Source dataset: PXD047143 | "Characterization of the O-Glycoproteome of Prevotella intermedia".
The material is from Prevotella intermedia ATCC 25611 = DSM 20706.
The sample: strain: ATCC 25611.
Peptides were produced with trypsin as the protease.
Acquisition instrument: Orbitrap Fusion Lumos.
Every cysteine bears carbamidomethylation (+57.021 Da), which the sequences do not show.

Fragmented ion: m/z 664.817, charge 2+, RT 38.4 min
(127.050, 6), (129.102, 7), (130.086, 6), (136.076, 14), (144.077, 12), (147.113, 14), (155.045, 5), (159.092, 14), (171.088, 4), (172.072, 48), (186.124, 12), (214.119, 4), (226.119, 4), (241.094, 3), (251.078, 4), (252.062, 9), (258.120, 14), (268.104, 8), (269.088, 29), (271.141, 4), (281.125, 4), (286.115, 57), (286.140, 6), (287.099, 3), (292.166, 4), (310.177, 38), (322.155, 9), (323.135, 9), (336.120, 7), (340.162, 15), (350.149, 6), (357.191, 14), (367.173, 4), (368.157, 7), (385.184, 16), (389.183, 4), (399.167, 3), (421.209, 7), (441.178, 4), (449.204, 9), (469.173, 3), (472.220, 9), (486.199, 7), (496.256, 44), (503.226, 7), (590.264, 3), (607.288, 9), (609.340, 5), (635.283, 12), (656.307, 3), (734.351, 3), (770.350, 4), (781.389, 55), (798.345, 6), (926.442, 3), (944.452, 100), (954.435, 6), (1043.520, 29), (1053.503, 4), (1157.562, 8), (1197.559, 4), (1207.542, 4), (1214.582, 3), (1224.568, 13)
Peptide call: NGNVYDGLWYK
Match confidence: 99%
PTMs: none; Formula: C62H85N15O18; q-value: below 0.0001; Measured neutral mass: 1327.619 Da; Order taken from the database: D6-G7
Interpreted peaks:
129.102	y1-H2O
130.086	y1-NH3
136.076	imm(Y)
144.077	a2
147.113	y1
155.045	b2-NH3
159.092	imm(W)
172.072	b2
186.124	internal-NV-CO
214.119	internal-NV
258.120	a3
268.104	b3-H2O
269.088	b3-NH3
271.141	internal-GNV
286.115	b3
286.140	internal-DGL
292.166	y2-H2O
310.177	y2
322.155	internal-WY-CO
336.120	internal-YDG
350.149	internal-WY
357.191	a4
367.173	b4-H2O
368.157	b4-NH3
385.184	b4
449.204	internal-YDGL
472.220	internal-DGLW
496.256	y3
609.340	y4
656.307	precursor-NH3(2+)
781.389	y6
926.442	y7-H2O
944.452	y7
1043.520	y8
1157.562	y9
1197.559	y10-NH3
1214.582	y10